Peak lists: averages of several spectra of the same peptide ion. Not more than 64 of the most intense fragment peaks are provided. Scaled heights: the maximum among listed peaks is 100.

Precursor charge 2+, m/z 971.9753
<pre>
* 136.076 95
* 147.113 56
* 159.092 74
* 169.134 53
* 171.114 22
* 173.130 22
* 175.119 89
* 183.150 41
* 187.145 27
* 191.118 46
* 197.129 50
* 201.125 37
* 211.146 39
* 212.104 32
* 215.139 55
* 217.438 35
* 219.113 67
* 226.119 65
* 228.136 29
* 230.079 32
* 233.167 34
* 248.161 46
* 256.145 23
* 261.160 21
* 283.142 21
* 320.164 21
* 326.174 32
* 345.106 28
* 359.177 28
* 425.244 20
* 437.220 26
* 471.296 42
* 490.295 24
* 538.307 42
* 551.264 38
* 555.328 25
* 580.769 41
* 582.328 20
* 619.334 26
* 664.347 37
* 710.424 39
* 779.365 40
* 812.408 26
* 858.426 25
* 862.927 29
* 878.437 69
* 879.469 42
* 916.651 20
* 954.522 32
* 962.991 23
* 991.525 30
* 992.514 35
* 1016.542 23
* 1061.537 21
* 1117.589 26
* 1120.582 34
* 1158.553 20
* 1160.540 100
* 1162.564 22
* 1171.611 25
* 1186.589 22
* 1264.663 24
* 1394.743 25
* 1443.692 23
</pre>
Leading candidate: AFTSE(me)EFTHFLEELTK - low; or AFTSEE(me)FTHFLEELTK - low
The doubt is over which residue is modified.
Protein match: Enolase (eno, P0A6P9) | Location: 267-282
Peak identities (top candidate): 147.113 y1, 248.161 y2, 490.295 y4, 619.334 y5, 879.469 y7, 1016.542 y8, 1117.589 y9, 1264.663 y10, 812.408 y13²⁺, 862.927 y14²⁺, 219.113 b2, 320.164 b3, 191.118 a2, 962.991 precursor-H2O²⁺

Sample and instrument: The sample under study is from Escherichia coli. Fragmentation | HCD.